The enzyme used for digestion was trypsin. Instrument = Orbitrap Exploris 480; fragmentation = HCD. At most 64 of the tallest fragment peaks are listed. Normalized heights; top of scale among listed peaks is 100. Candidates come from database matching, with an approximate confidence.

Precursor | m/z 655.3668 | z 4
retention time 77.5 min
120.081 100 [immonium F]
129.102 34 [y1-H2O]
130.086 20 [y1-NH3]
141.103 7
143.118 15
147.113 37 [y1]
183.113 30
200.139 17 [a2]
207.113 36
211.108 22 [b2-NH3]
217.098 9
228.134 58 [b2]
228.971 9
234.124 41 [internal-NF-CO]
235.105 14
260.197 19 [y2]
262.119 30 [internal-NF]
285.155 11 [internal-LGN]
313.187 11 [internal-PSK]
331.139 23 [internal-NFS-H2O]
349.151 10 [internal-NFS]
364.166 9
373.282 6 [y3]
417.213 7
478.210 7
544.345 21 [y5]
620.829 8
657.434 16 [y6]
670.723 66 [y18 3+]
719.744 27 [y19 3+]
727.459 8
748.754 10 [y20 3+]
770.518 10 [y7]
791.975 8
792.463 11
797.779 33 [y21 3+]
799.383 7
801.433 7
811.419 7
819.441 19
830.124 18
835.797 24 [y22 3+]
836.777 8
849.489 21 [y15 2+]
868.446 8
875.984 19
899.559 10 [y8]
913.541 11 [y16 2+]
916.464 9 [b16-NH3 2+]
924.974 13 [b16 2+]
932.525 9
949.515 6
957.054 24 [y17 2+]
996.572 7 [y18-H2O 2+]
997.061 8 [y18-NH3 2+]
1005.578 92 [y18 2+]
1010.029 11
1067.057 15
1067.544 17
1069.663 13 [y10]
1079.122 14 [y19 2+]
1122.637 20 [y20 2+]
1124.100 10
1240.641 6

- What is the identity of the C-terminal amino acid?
  Lysine, i.e. K.

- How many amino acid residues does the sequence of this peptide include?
  Peptide length = 23 residues.

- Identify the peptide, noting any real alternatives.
  INFSFPSKEEIEKGIEILGNLIK, very high, 99%